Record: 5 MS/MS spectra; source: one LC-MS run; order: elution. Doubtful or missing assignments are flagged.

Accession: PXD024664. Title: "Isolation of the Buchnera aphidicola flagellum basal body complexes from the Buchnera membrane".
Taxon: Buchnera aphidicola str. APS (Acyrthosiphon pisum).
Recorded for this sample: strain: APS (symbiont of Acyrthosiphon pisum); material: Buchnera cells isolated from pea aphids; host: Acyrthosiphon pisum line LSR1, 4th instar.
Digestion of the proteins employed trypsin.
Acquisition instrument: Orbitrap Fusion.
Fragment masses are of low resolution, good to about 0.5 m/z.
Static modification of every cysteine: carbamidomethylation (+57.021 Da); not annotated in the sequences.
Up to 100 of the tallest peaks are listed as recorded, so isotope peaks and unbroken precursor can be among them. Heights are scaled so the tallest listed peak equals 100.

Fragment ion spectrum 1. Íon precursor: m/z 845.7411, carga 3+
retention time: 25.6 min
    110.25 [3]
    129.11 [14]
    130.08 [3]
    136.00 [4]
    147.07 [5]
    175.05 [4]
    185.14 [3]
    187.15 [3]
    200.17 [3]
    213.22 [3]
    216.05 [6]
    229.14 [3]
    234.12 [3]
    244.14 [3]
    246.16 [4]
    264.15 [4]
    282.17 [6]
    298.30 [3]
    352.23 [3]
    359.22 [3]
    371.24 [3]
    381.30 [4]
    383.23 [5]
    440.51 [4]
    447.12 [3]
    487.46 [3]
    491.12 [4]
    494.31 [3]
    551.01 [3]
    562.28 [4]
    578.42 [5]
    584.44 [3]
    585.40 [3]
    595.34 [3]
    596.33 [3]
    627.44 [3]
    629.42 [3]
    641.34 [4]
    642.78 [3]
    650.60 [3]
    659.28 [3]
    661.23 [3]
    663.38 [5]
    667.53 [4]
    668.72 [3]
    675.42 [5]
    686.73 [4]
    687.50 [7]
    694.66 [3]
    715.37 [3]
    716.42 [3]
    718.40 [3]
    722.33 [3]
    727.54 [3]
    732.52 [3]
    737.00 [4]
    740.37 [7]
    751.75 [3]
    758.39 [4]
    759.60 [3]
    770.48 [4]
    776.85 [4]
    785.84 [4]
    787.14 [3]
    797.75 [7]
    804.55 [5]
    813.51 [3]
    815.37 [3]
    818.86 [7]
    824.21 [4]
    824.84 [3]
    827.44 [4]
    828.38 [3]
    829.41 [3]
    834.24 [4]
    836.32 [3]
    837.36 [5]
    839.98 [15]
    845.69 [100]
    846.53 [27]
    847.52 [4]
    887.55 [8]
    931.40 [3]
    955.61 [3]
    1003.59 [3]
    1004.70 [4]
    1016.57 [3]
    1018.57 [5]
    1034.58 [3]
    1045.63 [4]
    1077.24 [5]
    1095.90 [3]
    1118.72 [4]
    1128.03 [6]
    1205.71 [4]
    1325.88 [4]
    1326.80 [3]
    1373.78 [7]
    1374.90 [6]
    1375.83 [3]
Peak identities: 175.05 y1 +R, 246.16 y5++, 562.28 y6 +A, 675.42 y7 +I, 1003.59 y11, 1118.72 y12 +D, 1205.71 y13 +S, 1373.78 y15 +PA, 687.50 y15++, 751.75 y16++ +K, 1077.24 y22++, 1128.03 y23++ +T, 797.75 y24+++ +H, 282.17 b3 +GSH, 383.23 b4 +T, 641.34 b7 +GSN, 740.37 b8 +V, 887.55 b9 +F, 1034.58 b10 +M[+15.9949], 359.22 y3-H2O, 770.48 y8-H2O, 722.33 b8-H2O, 839.98 precursor-H2O+++, 110.25 immonium H, 1374.90 y15 M+1
Peptide: GSHTGSNVFM[+15.9949]KPASDGTGIIAGGAMR (prob. 0.99)
Monoisotopic mass: 2534.2006 Da | Mass error: +0.3 ppm

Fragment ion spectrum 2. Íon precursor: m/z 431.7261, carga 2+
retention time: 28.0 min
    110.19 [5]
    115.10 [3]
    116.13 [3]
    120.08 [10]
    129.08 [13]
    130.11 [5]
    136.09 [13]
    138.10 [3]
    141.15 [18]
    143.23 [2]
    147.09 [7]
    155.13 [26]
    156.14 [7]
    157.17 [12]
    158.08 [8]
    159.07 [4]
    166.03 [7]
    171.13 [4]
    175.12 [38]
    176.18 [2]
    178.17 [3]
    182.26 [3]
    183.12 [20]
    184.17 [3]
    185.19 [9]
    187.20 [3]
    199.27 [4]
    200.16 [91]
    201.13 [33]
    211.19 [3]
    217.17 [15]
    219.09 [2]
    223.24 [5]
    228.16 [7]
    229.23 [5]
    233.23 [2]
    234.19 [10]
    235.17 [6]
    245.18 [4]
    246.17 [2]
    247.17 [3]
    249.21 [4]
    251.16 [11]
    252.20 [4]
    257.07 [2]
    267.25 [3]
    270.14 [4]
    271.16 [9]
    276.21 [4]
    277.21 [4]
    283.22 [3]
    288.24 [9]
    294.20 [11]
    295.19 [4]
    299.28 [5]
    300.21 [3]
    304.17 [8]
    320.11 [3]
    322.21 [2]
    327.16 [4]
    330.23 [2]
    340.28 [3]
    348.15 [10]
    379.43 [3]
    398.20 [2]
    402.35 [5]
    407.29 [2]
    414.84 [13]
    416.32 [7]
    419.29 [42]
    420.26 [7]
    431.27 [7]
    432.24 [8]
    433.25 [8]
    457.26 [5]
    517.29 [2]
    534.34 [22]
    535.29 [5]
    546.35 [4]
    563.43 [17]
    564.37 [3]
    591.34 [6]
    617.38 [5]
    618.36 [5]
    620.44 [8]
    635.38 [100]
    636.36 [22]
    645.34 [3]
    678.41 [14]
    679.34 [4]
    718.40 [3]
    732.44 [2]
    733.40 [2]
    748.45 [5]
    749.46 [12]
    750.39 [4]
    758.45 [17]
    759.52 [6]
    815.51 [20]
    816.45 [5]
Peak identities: 175.12 y1 +R, 288.24 y2 +I, 419.29 y3 +M, 534.34 y4 +D, 635.38 y5 +T, 748.45 y6 +I, 228.16 b2 +NI, 157.17 y1-H2O, 271.16 y2-NH3, 617.38 y5-H2O, 211.19 b2-NH3, 200.16 a2, 420.26 y3 M+1, 535.29 y4 M+1, 636.36 y5 M+1
Peptide: NITDMIR (prob. 0.99)
Monoisotopic mass: 861.4378 Da | Mass error: -0.2 ppm

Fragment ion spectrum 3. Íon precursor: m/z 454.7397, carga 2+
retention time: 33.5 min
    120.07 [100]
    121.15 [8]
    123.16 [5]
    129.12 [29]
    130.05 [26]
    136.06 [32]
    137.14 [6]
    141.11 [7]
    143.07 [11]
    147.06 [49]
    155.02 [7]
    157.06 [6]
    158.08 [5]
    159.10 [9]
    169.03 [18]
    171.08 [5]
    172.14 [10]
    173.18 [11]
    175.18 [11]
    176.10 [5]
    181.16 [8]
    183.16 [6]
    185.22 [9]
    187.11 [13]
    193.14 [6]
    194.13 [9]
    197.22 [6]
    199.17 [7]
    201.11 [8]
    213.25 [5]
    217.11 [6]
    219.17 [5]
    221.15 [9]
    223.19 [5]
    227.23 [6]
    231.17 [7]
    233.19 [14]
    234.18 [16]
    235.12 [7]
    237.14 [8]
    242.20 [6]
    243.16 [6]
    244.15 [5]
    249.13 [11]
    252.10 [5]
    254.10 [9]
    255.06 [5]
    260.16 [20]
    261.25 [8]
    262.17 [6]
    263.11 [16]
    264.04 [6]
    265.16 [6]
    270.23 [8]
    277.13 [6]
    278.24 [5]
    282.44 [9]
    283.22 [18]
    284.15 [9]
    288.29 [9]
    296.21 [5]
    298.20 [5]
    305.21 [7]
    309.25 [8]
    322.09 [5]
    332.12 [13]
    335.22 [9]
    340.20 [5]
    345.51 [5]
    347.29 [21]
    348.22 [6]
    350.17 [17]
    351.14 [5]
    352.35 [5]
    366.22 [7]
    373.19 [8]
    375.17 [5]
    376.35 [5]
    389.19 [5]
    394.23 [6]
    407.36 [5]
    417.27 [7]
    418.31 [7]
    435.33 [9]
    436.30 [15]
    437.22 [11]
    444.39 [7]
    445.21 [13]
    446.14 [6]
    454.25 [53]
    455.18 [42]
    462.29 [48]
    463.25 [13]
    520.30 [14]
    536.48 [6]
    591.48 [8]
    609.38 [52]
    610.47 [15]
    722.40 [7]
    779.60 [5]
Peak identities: 147.06 y1 +K, 260.16 y2 +I, 347.29 y3 +S, 462.29 y4 +D, 609.38 y5 +F, 722.40 y6 +L, 187.11 b2 +EG, 129.12 y1-H2O, 242.20 y2-H2O, 243.16 y2-NH3, 445.21 y4-NH3, 169.03 b2-H2O, 159.10 a2, 120.07 immonium F, 463.25 y4 M+1, 610.47 y5 M+1
Peptide: EGLFDSIK (prob. 0.80) or EGLFDSLK (prob. 0.15)
The I/L forms fit the peaks equally well.

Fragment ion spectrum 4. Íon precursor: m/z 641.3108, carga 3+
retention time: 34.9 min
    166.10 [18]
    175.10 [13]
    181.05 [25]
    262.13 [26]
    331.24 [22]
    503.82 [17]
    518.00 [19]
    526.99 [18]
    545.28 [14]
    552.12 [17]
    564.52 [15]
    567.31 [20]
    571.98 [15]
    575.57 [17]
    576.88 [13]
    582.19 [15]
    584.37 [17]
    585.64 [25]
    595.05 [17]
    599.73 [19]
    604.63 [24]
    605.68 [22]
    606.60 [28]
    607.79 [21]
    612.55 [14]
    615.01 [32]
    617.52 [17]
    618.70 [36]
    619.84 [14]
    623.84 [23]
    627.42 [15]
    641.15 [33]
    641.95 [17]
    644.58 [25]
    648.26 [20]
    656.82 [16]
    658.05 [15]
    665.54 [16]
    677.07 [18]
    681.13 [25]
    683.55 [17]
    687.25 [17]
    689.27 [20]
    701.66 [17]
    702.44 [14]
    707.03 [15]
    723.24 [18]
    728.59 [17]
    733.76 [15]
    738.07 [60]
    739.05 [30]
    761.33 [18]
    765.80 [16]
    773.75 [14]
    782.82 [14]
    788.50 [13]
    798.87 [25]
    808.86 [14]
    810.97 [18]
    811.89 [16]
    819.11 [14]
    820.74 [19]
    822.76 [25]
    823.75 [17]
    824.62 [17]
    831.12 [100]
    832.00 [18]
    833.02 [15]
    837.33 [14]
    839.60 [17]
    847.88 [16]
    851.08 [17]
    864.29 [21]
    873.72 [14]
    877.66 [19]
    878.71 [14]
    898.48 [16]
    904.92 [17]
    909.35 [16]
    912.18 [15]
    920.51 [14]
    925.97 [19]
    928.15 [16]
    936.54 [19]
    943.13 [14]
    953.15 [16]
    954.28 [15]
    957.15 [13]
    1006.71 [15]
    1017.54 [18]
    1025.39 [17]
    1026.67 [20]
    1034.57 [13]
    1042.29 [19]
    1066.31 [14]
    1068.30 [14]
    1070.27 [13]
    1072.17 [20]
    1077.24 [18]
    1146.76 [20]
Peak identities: 175.10 y1 +R, 331.24 y2 +R, 545.28 y4 +VD, 1034.57 y9, 518.00 y9++, 567.31 y10++ +V, 623.84 y11++ +I, 681.13 y12++ +N, 738.07 y13++ +N, 831.12 y14++ +W, 262.13 b2 +NM[+15.9949], 689.27 b12++, 615.01 y11-H2O++
Peptide: NM[+15.9949]WNNIVSISSDVDRR (prob. 0.99)
Monoisotopic mass: 1920.9112 Da | Mass error: -0.3 ppm

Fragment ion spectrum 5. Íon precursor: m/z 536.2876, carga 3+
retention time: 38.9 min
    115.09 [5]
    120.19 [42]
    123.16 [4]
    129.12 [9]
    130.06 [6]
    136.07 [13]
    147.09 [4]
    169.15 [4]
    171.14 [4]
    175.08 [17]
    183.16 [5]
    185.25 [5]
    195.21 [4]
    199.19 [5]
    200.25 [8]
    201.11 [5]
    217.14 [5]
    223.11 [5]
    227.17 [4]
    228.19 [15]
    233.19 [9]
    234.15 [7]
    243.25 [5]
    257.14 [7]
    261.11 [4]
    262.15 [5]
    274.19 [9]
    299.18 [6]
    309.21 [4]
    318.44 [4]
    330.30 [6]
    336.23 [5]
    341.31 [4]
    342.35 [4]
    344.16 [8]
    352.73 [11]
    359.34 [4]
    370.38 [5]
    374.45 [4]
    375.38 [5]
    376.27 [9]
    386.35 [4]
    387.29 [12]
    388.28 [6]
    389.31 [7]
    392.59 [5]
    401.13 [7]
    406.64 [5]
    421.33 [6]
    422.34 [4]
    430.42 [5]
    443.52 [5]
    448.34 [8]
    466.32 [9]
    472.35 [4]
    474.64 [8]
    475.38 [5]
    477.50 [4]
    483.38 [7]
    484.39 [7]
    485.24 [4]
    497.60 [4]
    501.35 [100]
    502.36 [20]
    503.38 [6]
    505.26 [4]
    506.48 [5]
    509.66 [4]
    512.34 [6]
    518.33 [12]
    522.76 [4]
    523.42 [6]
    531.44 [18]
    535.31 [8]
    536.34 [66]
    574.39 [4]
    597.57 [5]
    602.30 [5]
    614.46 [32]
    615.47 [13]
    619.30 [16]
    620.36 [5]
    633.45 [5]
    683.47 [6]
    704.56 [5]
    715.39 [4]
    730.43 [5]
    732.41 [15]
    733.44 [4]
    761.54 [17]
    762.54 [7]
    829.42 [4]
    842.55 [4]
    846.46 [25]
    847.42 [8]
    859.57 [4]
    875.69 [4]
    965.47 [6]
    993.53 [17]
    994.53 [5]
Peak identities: 175.08 y1 +R, 274.19 y2 +V, 387.29 y3 +I, 501.35 y4 +N, 614.46 y5 +I, 761.54 y6 +F, 448.34 b3 +YFH, 505.26 b4 +G, 619.30 b5 +N, 732.41 b6 +L, 846.46 b7 +N, 993.53 b8 +F, 483.38 y4-H2O, 120.19 immonium F, 136.07 immonium Y, 502.36 y4 M+1, 615.47 y5 M+1, 620.36 b5 M+1, 733.44 b6 M+1, 762.54 y6 M+1, 847.42 b7 M+1, 994.53 b8 M+1
Peptide: YFHGNLNFINIVR (prob. 0.99)
Monoisotopic mass: 1605.8416 Da | Mass error: -0.4 ppm